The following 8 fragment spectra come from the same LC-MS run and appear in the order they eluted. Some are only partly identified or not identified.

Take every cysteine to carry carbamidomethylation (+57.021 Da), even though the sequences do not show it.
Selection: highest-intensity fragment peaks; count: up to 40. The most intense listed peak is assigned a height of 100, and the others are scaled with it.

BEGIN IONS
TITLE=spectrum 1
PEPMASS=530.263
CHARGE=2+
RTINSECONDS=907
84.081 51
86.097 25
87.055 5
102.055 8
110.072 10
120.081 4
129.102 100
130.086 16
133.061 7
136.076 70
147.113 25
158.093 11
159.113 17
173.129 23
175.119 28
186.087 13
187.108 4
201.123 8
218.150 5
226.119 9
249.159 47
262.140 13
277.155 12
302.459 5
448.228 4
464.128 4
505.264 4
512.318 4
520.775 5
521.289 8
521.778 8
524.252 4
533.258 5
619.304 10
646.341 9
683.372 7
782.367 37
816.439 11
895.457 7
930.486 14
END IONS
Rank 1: YLYNKDDK isolated at M+1 (99%)
Explained peaks: 84.08 Imm-K-NH3 | 86.10 Imm-L/I | 87.06 Imm-N | 129.10 y1-H2O | 130.09 y1-NH3 | 136.08 Imm-Y | 147.11 y1 | 249.16 a2 | 262.14 y2 | 277.16 b2 | 448.23 y7 2+ | 505.26 y4 | 619.30 y5 | 782.37 y6 | 895.46 y7

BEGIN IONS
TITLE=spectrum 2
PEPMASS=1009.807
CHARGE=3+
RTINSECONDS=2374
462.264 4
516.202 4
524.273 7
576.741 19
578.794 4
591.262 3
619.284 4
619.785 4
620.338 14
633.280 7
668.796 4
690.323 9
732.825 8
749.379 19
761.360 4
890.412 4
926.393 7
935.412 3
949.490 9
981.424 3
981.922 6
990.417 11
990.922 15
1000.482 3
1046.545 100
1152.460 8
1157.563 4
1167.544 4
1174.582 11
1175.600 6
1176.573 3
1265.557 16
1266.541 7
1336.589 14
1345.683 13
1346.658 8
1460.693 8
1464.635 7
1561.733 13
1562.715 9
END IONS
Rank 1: TTNHHVAEM[+15.9949]DIAQTDGNQPSIESASSLR isolated at M+2 (99%)
Explained peaks: 462.26 y4 | 576.74 b10 2+ | 578.79 y11-H2O 2+ | 591.26 b5 | 620.34 y6 | 633.28 b11 2+ | 668.80 b12 2+ | 690.32 b6 | 732.83 b13 2+ | 749.38 y7 | 761.36 b7 | 890.41 b8 | 926.39 b17 2+ | 949.49 y9 | 981.42 b18-H2O 2+ | 981.92 b18-NH3 2+ | 990.42 b18 2+ | 990.92 b18 2+ iso1 | 1046.55 y10 | 1152.46 b10 | 1157.56 y11-NH3 | 1265.56 b11 | 1336.59 b12 | 1345.68 y13 | 1460.69 y14 | 1464.64 b13 | 1561.73 y15

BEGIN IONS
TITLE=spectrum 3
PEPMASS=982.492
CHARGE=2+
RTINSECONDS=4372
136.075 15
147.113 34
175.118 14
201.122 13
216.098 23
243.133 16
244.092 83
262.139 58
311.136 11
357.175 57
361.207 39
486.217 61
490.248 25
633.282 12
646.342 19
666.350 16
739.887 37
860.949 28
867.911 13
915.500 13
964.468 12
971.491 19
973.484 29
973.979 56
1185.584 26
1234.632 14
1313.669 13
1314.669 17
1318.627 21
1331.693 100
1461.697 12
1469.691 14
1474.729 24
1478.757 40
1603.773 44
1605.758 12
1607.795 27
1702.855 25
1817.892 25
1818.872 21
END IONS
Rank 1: NELEFSGVKIEN[+0.9840]VEIDK (70%)
Explained peaks: 147.11 y1 | 216.10 a2 | 243.13 EL internal | 244.09 b2 | 262.14 y2 | 357.18 b3 | 486.22 b4 | 633.28 b5 | 666.35 y12 2+ | 739.89 y13 2+ | 860.95 y15 2+ | 973.48 prec-H2O 2+ | 973.98 prec-NH3 2+ | 1313.67 y12-H2O | 1314.67 y12-NH3 | 1331.69 y12 | 1478.76 y13 | 1607.80 y14 | 1702.86 b15 | 1817.89 b16

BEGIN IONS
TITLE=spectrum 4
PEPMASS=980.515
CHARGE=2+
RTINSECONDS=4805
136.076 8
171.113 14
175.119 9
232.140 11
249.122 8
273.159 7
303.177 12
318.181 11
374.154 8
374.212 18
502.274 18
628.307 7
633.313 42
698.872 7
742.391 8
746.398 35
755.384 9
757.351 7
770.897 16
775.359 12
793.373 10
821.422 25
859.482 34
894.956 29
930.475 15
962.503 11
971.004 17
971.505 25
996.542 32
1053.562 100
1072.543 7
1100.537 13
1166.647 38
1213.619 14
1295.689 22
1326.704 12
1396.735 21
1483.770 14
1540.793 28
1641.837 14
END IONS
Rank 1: VAFTGSTEIGHLIMQAAGR isolated at M+1 (99%)
Explained peaks: 171.11 b2 | 175.12 y1 | 232.14 y2 | 249.12 FT internal | 303.18 y3 | 318.18 b3 | 374.21 y4 | 502.27 y5 | 633.31 y6 | 698.87 y13 2+ | 742.39 y14 2+ | 746.40 y7 | 770.90 y15 2+ | 775.36 b8-H2O | 793.37 b8 | 821.42 y16 2+ | 859.48 y8 | 894.96 y17 2+ | 930.48 y18 2+ | 971.00 prec-H2O 2+ | 971.51 prec-NH3 2+ | 996.54 y9 | 1053.56 y10 | 1072.54 a11 | 1100.54 b11 | 1166.65 y11 | 1213.62 b12 | 1295.69 y12 | 1326.70 b13 | 1396.74 y13 | 1483.77 y14 | 1540.79 y15 | 1641.84 y16

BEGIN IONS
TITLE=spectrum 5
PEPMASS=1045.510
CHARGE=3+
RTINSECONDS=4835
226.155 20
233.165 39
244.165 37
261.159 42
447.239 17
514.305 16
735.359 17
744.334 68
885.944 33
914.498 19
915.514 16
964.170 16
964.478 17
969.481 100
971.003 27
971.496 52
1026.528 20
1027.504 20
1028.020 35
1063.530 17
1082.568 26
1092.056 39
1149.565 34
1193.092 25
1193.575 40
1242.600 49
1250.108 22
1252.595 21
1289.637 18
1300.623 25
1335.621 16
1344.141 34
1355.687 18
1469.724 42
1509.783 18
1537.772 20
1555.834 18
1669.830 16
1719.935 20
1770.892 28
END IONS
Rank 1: LFWSTNSDGANGITSINLCLPKPEGGCPK isolated at M+1 (99%)
Explained peaks: 226.16 y2-H2O | 233.17 a2 | 244.17 y2 | 261.16 b2 | 447.24 b3 | 735.36 y13 2+ | 744.33 y7 | 885.94 y16 2+ | 969.48 y9 | 971.00 y18 2+ | 971.50 y18 2+ iso1 | 1028.02 y19 2+ | 1063.53 y20 2+ | 1082.57 y10 | 1092.06 y21 2+ | 1149.57 y22 2+ | 1193.09 y23 2+ | 1242.60 y11 | 1250.11 y24 2+ | 1300.62 y25 2+ | 1335.62 y26-NH3 2+ | 1344.14 y26 2+ | 1355.69 y12 | 1469.72 y13 | 1669.83 y15 | 1770.89 y16

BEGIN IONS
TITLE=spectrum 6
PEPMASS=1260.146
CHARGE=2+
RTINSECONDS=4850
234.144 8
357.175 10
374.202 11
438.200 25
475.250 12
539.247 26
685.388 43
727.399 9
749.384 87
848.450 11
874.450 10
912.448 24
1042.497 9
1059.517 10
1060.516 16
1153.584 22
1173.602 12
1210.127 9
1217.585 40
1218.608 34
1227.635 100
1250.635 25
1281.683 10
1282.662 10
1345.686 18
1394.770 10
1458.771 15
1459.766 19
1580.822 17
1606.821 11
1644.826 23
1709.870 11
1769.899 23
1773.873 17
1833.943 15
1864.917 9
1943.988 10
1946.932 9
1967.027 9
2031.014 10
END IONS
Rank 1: VSSTLSGLEGELKGTFYPLTGM[+15.9949]SK isolated at M+1 (99%)
Explained peaks: 234.14 y2 | 357.18 b4-H2O | 374.20 y4-CH4SO | 438.20 y4 | 475.25 y5-CH4SO | 539.25 y5 | 685.39 y7-CH4SO | 727.40 b8-H2O | 749.38 y7 | 848.45 y8-CH4SO | 874.45 b9 | 912.45 y8 | 1042.50 b11-H2O | 1059.52 y9 | 1060.52 b11 | 1153.58 y11-CH4SO | 1173.60 b12 | 1217.59 y11 | 1227.64 prec-CH4SO 2+ | 1250.64 prec-H2O 2+ | 1281.68 y12-CH4SO | 1345.69 y12 | 1394.77 y13-CH4SO | 1458.77 y13 | 1459.77 b15 | 1580.82 y15-CH4SO | 1606.82 b16 | 1644.83 y15 | 1709.87 y16-CH4SO | 1769.90 b17 | 1773.87 y16 | 1943.99 y18 | 2031.01 y19

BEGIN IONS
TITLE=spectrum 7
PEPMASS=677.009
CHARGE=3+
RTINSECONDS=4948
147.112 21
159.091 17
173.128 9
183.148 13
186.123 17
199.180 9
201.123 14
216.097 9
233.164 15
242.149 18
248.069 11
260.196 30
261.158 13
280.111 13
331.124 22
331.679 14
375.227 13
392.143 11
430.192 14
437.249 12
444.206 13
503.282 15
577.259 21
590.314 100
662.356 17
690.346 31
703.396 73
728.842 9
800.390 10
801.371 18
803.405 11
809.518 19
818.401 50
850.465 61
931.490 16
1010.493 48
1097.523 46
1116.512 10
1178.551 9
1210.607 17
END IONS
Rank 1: GKEDFLQLSCFISQDLK isolated at M+1 (99%)
Explained peaks: 147.11 y1 | 173.13 LS-CO internal | 186.12 b2 | 201.12 LS internal | 216.10 SQ internal | 233.16 FL-CO internal | 242.15 LQ internal | 248.07 SC internal | 260.20 y2 | 261.16 FL internal | 331.12 SQD internal | 375.23 y3 | 392.14 EDF internal | 430.19 b4 | 444.21 ISQD internal | 503.28 y4 | 577.26 b5 | 590.31 y5 | 690.35 b6 | 703.40 y6 | 800.39 b7-H2O | 801.37 b7-NH3 | 818.40 b7 | 850.47 y7 | 931.49 b8 | 1010.49 y8 | 1097.52 y9 | 1178.55 b10 | 1210.61 y10

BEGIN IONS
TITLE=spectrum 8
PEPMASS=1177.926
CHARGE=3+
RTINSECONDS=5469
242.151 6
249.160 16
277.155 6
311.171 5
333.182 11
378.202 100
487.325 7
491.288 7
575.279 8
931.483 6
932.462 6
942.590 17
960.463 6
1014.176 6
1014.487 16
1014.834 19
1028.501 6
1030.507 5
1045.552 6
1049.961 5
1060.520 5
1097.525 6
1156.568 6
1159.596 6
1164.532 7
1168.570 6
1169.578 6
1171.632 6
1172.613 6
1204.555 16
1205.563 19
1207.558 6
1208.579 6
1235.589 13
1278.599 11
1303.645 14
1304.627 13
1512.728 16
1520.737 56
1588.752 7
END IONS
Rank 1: TIYIPTNEEMDVYDAAEKYINDGTALIALVGK isolated at M+1 (60%)
Explained peaks: 378.20 b3 | 487.33 y5 | 491.29 b4 | 932.46 b8 | 942.59 y10 | 1520.74 y28 2+

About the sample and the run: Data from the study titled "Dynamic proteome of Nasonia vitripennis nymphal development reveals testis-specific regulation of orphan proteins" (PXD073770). The sample derives from Nasonia vitripennis. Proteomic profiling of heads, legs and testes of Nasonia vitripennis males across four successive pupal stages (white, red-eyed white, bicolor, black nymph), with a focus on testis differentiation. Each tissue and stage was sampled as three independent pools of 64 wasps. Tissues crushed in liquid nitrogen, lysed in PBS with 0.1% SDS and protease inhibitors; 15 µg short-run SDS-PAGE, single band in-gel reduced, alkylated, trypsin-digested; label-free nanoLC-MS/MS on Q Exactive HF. The protease here was trypsin. Mass spectrometer: Q Exactive HF.